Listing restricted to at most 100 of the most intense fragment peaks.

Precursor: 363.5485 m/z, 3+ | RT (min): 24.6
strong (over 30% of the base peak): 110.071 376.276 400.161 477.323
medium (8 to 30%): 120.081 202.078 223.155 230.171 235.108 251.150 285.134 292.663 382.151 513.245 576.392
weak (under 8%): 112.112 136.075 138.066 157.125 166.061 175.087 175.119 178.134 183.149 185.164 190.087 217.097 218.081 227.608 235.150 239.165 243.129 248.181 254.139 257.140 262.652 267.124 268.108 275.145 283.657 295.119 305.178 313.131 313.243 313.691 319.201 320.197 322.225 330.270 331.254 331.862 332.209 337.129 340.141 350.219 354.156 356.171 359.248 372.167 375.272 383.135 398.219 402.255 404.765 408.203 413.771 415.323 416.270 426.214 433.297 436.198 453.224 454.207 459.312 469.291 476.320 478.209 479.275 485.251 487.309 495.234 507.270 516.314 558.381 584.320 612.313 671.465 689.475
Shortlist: {"DFHLVTK[+229.1629]": "99%"}
Mods: a TMT 6/10/11-plex tag on K7
Matched intensity: 76%
Bonds covered: 6 of 6
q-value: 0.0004
Interpreted peaks: 376.276: y1 | 477.323: y2 | 400.161: b3 | 110.071: immonium H | 230.171: whole tag | 513.245: b4 | 382.151: b3-H2O | 235.108: a2 | 251.150: internal HL | 120.081: immonium F | 285.134: internal FH | 223.155: internal HL-CO | 576.392: y3 | 558.381: y3-H2O | 689.475: y4 | 398.219: internal FHL | 459.312: y2-H2O | 239.165: y2++ | 485.251: a4 | 612.313: b5 | 404.765: y5-H2O++ | 671.465: y4-H2O | 257.140: internal FH-CO | 487.309: y6++ | 495.234: b4-H2O | 359.248: y1-NH3 | 413.771: y5++ | 350.219: internal HLV | 584.320: a5 | 372.167: a3

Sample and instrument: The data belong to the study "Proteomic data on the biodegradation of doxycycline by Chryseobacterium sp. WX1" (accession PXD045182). The specimen is from Chryseobacterium sp. P567. Experimental condition: strain: WX1; material: cells; time: 24 h; medium: doxycycline degradation medium. Digestion: trypsin. The instrument was Orbitrap Exploris 480, and the fragmentation method was HCD.